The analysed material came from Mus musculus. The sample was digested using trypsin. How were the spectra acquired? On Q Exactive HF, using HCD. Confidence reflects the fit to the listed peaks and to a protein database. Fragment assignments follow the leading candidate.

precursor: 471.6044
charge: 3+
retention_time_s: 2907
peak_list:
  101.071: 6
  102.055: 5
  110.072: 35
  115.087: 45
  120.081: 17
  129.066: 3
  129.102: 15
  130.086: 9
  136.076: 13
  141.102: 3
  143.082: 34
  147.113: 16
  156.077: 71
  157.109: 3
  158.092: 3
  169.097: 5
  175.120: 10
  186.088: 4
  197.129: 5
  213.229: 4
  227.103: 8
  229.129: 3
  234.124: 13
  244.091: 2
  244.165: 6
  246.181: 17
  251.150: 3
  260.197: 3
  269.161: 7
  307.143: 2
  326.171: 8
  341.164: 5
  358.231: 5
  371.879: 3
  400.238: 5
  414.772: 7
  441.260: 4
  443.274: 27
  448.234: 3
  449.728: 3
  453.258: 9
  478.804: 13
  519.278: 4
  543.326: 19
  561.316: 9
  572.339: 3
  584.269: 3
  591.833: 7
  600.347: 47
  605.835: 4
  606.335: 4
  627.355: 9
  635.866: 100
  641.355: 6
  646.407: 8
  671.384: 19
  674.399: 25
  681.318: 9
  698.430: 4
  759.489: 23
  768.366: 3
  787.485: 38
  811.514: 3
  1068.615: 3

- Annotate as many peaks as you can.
  Q immonium 101.07
E immonium 102.06
a2 115.09
b2 143.08
y1-H2O 157.11
y1-NH3 158.09
y1 175.12
int AN 186.09
int NE 244.09
y6^2 358.23
y7^2 414.77
y8^2 478.80
y9^2 543.33
y10-NH3^2 591.83
y10^2 600.35
y11-NH3^2 627.36
y11^2 635.87
y12^2 671.38
b7-NH3 681.32
y6-NH3 698.43
y7-NH3 811.51
y9-NH3 1068.62

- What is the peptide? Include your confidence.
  {"AAANEQLTRAVLR": "99%"}

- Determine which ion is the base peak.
  You are looking at y11^2 at m/z 635.866, which corresponds to the last 11 residues (ANEQLTRAVLR), charge 2+.

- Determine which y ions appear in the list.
  y1, y6, y7, y8, y9, y10, y11 and y12.

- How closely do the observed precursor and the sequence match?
  Since the calculated m/z is 471.6038, the error works out to +1.3 ppm.

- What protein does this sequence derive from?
  MICOS complex subunit Mic19 (Chchd3, Q9CRB9), residues 96 to 108.